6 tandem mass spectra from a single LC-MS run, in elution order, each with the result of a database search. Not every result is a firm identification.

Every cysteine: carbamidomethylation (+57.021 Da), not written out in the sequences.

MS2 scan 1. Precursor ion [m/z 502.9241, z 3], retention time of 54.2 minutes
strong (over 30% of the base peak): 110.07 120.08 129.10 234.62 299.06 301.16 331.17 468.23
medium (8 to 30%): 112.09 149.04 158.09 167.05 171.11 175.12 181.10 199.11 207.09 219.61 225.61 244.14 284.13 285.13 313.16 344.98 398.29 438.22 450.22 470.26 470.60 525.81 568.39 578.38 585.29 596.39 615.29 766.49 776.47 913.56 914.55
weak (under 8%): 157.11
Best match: LKRPTPTFHSS[+79.9663]R, strong, 85%; else LKRPTPTFHS[+79.9663]SR, very weak, 15%
Annotated peaks (best match):
ion	m/z
y1	175.12
b3	398.29
b5	596.39
y1-H2O	157.11
y1-NH3	158.09
y2-H3PO4	244.14
y3-H3PO4	331.17
y4-H3PO4	468.23
y4-H3PO4++	234.62
y5-H3PO4	615.29
b5-H2O	578.38
b7-H2O	776.47
a5	568.39
precursor-H3PO4+++	470.26
internal PT-CO	171.11
internal PT-H2O	181.10
internal PT	199.11
internal FH	285.13
imm. H	110.07
imm. R-NH3	112.09
imm. F	120.08
precursor-H3PO4+++ iso1	470.60

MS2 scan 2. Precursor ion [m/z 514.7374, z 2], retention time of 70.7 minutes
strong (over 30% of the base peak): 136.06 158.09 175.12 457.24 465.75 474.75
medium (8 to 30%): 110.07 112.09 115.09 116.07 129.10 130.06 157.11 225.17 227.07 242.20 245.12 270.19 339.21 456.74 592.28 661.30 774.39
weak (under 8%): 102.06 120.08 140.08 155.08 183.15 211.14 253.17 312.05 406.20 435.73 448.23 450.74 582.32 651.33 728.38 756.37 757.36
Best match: RLS[+79.9663]WGSSR, very strong, 99%
Annotated peaks:
ion	m/z
y1	175.12
y4	406.20
y5	592.28
b2	270.19
y1-H2O	157.11
y1-NH3	158.09
y2-NH3	245.12
y6-H3PO4	661.30
y7-H3PO4	774.39
b2-NH3	253.17
b3-H3PO4	339.21
b5-H3PO4	582.32
b7-H3PO4	756.37
a2	242.20
precursor-H3PO4++	465.75
imm. R-NH3	112.09

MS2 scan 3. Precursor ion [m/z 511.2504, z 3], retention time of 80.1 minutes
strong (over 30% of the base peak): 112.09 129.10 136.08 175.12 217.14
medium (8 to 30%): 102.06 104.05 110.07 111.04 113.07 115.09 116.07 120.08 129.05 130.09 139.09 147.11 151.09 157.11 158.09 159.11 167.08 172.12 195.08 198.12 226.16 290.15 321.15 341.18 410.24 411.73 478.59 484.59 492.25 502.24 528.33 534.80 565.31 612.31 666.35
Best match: RAS[+79.9663]LSDRTNLYR, strong, 85%; else RASLS[+79.9663]DRTNLYR, very weak, 15%
Annotated peaks (best match):
ion	m/z
y1	175.12
y4	565.31
y5	666.35
y6++	411.73
y1-H2O	157.11
y1-NH3	158.09
y2-NH3	321.15
b4-H3PO4	410.24
b6-H3PO4	612.31
b9-H3PO4++	492.25
precursor-H3PO4+++	478.59
imm. R-NH3	112.09
imm. Y	136.08

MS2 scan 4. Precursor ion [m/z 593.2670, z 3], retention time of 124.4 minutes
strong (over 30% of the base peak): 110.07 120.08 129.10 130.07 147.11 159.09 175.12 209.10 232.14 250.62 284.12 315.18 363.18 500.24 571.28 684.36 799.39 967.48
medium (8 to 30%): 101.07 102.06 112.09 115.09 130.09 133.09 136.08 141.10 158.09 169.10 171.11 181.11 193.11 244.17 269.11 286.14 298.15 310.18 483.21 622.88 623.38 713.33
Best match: KWS[+79.9663]NSQPADLAHMGR, weak, 55%; else KWSNS[+79.9663]QPADLAHMGR, weak, 40%
Annotated peaks (best match):
ion	m/z
y1	175.12
y2	232.14
y3	363.18
y4	500.24
y4++	250.62
y5	571.28
y5++	286.14
y6	684.36
y7	799.39
y9	967.48
b2	315.18
b2++	158.09
y4-NH3	483.21
b2-NH3	298.15
b6-H3PO4	713.33
internal PA-CO	141.10
internal PA	169.10
internal AH-CO	181.11
internal AH	209.10
internal HM	269.11
internal PAD	284.12
imm. Q	101.07
imm. H	110.07
imm. R-NH3	112.09
imm. W	159.09

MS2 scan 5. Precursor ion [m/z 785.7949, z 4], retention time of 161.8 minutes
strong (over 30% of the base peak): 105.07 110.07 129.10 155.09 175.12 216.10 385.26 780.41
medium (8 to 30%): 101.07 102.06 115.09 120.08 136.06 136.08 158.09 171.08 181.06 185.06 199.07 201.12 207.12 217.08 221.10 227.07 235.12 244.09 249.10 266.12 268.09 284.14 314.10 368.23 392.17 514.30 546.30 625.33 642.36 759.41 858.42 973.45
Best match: SQSDLDDQHDYDS[+79.9663]VAS[+79.9663]DEDTDQEPLR, very weak, 25%; else SQS[+79.9663]DLDDQHDYDS[+79.9663]VASDEDTDQEPLR, very weak, 20%; else SQS[+79.9663]DLDDQHDYDSVAS[+79.9663]DEDTDQEPLR, very weak, 15%; else SQSDLDDQHDY[+79.9663]DS[+79.9663]VASDEDTDQEPLR, very weak, 10%
Annotated peaks (best match):
ion	m/z
y1	175.12
y3	385.26
y4	514.30
y5	642.36
y7	858.42
y8	973.45
b2	216.10
y1-NH3	158.09
y3-NH3	368.23
y5-NH3	625.33
b2-NH3	199.07
internal DT	217.08
internal DQ	244.09
internal QH	266.12
imm. Q	101.07
imm. E	102.06
imm. H	110.07
imm. Y	136.08

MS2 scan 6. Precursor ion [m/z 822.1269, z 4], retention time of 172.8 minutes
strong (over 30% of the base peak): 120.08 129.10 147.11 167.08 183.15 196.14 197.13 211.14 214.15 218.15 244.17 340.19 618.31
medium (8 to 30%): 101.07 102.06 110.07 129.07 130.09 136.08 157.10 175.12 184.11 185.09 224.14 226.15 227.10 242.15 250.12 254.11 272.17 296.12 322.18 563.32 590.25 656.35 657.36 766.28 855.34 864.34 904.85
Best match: QLPLEPES[+79.9663]PSGQVGPRPAPPQEES[+79.9663]PSSEAK, weak, 45%; else QLPLEPESPS[+79.9663]GQVGPRPAPPQEES[+79.9663]PSSEAK, very weak, 10%
Annotated peaks (best match):
ion	m/z
y1	147.11
y2	218.15
y6	618.31
b2	242.15
y1-H2O	129.10
y1-NH3	130.09
b2-H2O	224.14
b3-NH3	322.18
b5-H2O	563.32
a1	101.07
a2	214.15
internal PLE	340.19
imm. E	102.06

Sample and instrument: Sampled organism(s): Homo sapiens. Sample details: health: multiple myeloma; strain: MM.1S; extract: phosphopeptide enrichment (Fe3+-IMAC). Protease used: trypsin. MS/MS on Q Exactive Plus, fragmentation by HCD.